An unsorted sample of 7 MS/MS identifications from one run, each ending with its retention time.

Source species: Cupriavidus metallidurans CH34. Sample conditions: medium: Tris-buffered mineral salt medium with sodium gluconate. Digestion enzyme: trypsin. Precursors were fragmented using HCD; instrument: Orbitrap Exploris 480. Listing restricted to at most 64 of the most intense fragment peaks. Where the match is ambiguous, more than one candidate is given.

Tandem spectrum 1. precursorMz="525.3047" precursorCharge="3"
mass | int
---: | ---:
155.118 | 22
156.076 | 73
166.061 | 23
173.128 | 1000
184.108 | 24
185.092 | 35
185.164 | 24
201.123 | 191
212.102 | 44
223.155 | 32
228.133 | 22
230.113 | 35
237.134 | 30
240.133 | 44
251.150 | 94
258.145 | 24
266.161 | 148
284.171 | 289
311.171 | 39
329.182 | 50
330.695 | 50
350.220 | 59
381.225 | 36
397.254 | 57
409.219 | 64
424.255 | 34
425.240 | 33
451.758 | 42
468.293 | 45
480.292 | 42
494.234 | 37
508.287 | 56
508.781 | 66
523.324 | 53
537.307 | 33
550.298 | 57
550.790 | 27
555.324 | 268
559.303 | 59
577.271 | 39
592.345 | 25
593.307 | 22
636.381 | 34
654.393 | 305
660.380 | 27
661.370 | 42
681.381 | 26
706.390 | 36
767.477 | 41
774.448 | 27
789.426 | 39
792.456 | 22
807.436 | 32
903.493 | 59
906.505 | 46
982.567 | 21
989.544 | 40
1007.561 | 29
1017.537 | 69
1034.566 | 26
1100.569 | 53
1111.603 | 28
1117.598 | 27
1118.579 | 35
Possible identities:
1. LVHLENTIVSAIHK 0.99
Annotation: 284.171 is y2; 397.254 is y3; 468.293 is y4; 555.324 is y5; 654.393 is y6; 767.477 is y7; 982.567 is y9; 1111.603 is y10; 681.381 is y12++; 350.220 is b3; 592.345 is b5; 706.390 is b6; 807.436 is b7; 266.161 is y2-H2O; 636.381 is y6-H2O; 789.426 is b7-H2O; 903.493 is b8-NH3; 451.758 is b8-H2O++; 185.164 is a2; 240.133 is internal-VSA-H2O; 258.145 is internal-VSA; 311.171 is internal-NTI-H2O; 329.182 is internal-NTI; 409.219 is internal-SAIH; 494.234 is internal-HLEN
Elution time: 149.9 minutes

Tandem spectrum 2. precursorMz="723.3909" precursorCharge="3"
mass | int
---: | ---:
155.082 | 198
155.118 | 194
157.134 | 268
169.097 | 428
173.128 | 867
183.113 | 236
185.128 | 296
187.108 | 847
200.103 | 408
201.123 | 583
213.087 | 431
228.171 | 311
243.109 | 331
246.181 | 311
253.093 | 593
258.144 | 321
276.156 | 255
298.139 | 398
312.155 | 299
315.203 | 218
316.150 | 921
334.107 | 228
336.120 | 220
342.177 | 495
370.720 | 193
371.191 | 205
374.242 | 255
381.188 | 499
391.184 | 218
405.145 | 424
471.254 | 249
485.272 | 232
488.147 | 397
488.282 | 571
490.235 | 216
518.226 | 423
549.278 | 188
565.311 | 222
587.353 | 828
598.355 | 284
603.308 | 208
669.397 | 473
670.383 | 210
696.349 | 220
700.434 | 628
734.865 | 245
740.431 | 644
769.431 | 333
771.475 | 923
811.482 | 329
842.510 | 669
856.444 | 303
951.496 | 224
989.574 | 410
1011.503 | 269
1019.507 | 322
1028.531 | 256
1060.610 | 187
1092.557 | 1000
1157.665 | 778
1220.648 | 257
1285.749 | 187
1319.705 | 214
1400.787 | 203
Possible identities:
1. LSDMAIHDKPAFAAIVNQVK 0.99
Annotation: 246.181 is y2; 374.242 is y3; 488.282 is y4; 587.353 is y5; 700.434 is y6; 771.475 is y7; 842.510 is y8; 989.574 is y9; 1060.610 is y10; 1157.665 is y11; 1285.749 is y12; 1400.787 is y13; 769.431 is y14++; 201.123 is b2; 316.150 is b3; 518.226 is b5; 1011.503 is b9; 734.865 is b14++; 228.171 is y2-H2O; 471.254 is y4-NH3; 183.113 is b2-H2O; 298.139 is b3-H2O; 173.128 is a2; 490.235 is a5; 157.134 is internal-AI-CO; 169.097 is internal-PA; 185.128 is internal-AI; 243.109 is internal-NQ; 253.093 is internal-HD; 334.107 is internal-SDM; 342.177 is internal-VNQ; 381.188 is internal-HDK; 405.145 is internal-SDMA
Elution time: 98.0 minutes

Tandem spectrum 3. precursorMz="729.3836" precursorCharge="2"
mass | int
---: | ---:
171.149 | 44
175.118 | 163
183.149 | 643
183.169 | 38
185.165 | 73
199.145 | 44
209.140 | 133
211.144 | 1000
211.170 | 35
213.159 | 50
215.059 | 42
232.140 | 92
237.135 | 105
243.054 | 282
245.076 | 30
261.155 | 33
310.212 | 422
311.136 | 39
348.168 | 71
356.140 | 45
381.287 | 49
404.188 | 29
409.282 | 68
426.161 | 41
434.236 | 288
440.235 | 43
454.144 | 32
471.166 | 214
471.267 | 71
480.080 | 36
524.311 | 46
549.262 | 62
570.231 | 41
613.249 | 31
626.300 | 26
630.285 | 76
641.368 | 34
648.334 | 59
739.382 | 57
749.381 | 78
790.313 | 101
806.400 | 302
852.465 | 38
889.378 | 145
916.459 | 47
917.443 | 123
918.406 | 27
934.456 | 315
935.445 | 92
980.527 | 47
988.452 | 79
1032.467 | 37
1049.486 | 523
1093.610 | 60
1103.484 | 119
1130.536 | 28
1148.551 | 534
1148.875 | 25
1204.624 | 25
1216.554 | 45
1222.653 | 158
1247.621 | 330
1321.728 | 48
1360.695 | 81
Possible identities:
1. PLVVDQGTVDTSAR 0.99
Annotation: 175.118 is y1; 434.236 is y4; 549.262 is y5; 648.334 is y6; 749.381 is y7; 806.400 is y8; 934.456 is y9; 1049.486 is y10; 1148.551 is y11; 1247.621 is y12; 1360.695 is y13; 211.144 is b2; 310.212 is b3; 409.282 is b4; 524.311 is b5; 916.459 is y9-H2O; 917.443 is y9-NH3; 1032.467 is y10-NH3; 1130.536 is y11-H2O; 183.149 is a2; 381.287 is a4; 171.149 is internal-VV-CO; 185.165 is internal-LV-CO; 199.145 is internal-VV; 213.159 is internal-LV
Elution time: 50.4 minutes

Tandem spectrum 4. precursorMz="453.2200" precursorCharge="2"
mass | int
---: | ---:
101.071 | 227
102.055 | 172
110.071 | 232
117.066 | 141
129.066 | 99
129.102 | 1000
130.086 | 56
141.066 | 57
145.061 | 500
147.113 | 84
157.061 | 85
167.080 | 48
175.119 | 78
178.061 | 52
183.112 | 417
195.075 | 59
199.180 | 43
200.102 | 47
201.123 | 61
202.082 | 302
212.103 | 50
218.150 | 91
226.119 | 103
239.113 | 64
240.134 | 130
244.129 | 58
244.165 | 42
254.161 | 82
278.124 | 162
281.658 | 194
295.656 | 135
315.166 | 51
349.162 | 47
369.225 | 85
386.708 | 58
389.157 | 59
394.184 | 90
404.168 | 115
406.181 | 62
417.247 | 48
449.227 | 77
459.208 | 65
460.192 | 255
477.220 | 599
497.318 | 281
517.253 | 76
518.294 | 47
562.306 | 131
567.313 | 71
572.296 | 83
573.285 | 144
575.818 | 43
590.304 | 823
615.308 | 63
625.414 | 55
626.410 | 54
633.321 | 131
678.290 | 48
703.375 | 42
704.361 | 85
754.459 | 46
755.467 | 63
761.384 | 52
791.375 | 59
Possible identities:
1. SGGADTAQAK 0.99
Annotation: 147.113 is y1; 218.150 is y2; 417.247 is y4; 518.294 is y5; 633.321 is y6; 704.361 is y7; 761.384 is y8; 145.061 is b2; 202.082 is b3; 129.102 is y1-H2O; 130.086 is y1-NH3; 201.123 is y2-NH3; 615.308 is y6-H2O; 117.066 is a2; 101.071 is imm(Q)
Elution time: 25.2 minutes

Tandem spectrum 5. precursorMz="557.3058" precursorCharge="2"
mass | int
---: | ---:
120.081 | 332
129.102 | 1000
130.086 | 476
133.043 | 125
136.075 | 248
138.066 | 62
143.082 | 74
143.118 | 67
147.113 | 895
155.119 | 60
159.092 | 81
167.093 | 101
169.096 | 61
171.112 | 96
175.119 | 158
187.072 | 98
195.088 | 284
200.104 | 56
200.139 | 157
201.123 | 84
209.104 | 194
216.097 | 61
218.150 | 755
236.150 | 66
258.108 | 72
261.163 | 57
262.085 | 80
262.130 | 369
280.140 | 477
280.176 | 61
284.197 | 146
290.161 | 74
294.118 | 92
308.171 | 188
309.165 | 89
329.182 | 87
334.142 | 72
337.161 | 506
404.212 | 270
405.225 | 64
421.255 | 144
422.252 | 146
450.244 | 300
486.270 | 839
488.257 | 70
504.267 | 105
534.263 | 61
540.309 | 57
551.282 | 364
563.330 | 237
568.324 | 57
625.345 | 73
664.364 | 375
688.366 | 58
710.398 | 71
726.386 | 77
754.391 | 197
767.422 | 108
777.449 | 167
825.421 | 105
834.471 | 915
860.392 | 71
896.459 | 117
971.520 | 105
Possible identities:
1. AAHGILFGEAK 0.99
Annotation: 147.113 is y1; 218.150 is y2; 404.212 is y4; 551.282 is y5; 664.364 is y6; 777.449 is y7; 834.471 is y8; 971.520 is y9; 486.270 is y9++; 143.082 is b2; 280.140 is b3; 337.161 is b4; 450.244 is b5; 563.330 is b6; 710.398 is b7; 767.422 is b8; 896.459 is b9; 129.102 is y1-H2O; 130.086 is y1-NH3; 200.139 is y2-H2O; 201.123 is y2-NH3; 329.182 is y3-H2O; 262.130 is b3-H2O; 309.165 is a4; 422.252 is a5; 143.118 is internal-GI-CO; 167.093 is internal-HG-CO; 171.112 is internal-GI; 187.072 is internal-GE; 195.088 is internal-HG; 209.104 is internal-AH; 258.108 is internal-GEA; 284.197 is internal-GIL; 308.171 is internal-HGI; 334.142 is internal-FGE; 421.255 is internal-HGIL; 120.081 is imm(F)
Elution time: 66.8 minutes

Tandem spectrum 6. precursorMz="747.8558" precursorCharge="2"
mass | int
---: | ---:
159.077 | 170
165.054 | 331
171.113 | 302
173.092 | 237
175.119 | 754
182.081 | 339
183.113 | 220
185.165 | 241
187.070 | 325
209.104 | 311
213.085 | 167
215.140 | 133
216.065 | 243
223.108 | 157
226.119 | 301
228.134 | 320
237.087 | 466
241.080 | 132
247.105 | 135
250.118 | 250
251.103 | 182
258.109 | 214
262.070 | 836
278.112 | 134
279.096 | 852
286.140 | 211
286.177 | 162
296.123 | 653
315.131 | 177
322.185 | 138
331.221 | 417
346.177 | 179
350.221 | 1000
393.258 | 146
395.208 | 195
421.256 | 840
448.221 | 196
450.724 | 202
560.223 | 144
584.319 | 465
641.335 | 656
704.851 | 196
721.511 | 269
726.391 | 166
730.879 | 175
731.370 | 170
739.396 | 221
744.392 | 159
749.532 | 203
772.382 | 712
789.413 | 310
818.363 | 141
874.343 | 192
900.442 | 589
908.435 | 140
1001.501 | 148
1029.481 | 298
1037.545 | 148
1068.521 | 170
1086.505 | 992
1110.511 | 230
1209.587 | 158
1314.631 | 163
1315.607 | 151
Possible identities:
1. VIHAYGMQEGLNY 0.99
Annotation: 182.081 is y1; 296.123 is y2; 350.221 is b3; 421.256 is b4; 584.319 is b5; 641.335 is b6; 772.382 is b7; 900.442 is b8; 450.724 is b8++; 1029.481 is b9; 1086.505 is b10; 278.112 is y2-H2O; 279.096 is y2-NH3; 448.221 is y4-H2O; 185.165 is a2; 393.258 is a4; 744.392 is a7; 315.131 is internal-QEG; 322.185 is internal-IHA
Elution time: 72.7 minutes

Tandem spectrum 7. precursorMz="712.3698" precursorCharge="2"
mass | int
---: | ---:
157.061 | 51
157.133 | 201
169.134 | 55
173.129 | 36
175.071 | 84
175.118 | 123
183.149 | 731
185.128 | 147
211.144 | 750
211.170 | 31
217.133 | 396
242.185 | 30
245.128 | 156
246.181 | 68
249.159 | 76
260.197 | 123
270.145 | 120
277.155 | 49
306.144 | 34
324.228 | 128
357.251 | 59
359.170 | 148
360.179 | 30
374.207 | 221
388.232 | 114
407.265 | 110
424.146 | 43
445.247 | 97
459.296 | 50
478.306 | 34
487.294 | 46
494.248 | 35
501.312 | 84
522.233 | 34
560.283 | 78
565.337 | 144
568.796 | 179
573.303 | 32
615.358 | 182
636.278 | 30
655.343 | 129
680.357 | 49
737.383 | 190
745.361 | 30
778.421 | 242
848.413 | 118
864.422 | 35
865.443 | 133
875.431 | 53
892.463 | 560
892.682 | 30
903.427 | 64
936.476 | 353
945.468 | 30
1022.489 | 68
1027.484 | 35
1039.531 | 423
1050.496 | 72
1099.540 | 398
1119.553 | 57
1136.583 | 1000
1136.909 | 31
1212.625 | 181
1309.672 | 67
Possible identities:
1. SSIPFNYNLGGVR 0.99
Annotation: 175.118 is y1; 388.232 is y4; 501.312 is y5; 615.358 is y6; 778.421 is y7; 892.463 is y8; 1039.531 is y9; 1136.583 is y10; 568.796 is y10++; 175.071 is b2; 875.431 is y8-NH3; 1119.553 is y10-NH3; 560.283 is y10-NH3++; 157.061 is b2-H2O; 270.145 is b3-H2O; 359.170 is internal-PFN; 445.247 is internal-SIPF; 522.233 is internal-PFNY; 636.278 is internal-PFNYN
Elution time: 91.4 minutes